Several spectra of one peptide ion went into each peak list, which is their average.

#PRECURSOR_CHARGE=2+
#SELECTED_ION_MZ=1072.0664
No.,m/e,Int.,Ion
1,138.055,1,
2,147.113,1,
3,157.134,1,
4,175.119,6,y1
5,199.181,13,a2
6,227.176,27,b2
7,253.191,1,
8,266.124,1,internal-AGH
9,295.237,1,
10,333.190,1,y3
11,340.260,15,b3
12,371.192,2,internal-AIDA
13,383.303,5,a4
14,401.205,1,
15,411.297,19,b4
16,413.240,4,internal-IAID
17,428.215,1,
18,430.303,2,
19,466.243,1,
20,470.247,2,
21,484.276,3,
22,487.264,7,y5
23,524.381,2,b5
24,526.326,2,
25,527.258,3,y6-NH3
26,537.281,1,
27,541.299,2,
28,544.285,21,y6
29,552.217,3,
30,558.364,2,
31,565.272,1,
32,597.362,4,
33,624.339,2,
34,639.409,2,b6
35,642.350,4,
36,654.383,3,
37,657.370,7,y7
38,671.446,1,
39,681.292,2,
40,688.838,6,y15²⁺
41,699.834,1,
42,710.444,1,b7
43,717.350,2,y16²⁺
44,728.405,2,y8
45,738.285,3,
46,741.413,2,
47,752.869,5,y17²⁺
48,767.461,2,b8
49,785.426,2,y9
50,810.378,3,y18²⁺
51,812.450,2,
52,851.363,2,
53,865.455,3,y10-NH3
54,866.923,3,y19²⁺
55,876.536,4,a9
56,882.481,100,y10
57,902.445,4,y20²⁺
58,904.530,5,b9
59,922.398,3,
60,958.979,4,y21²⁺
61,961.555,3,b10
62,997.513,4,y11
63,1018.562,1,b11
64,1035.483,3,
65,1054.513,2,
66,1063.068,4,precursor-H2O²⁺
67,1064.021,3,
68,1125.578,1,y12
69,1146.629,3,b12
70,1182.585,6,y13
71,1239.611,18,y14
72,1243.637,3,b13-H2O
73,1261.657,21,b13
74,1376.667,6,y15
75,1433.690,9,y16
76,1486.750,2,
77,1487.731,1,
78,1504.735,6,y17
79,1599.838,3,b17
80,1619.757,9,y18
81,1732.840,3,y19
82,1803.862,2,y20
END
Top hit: IIIAIDAGHGGQDPGAIGPGGTR
Estimated confidence: 99%
Modifications: none | Matched intensity: 85% | Bonds covered: 19 of 22 | Source protein: N-acetylmuramoyl-L-alanine amidase AmiB (amiB, P26365) | Protein positions: 192-214 | Stretches of unproven order: P19-G20, G21-T22

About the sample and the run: Derived from Escherichia coli. Fragmentation mode: HCD.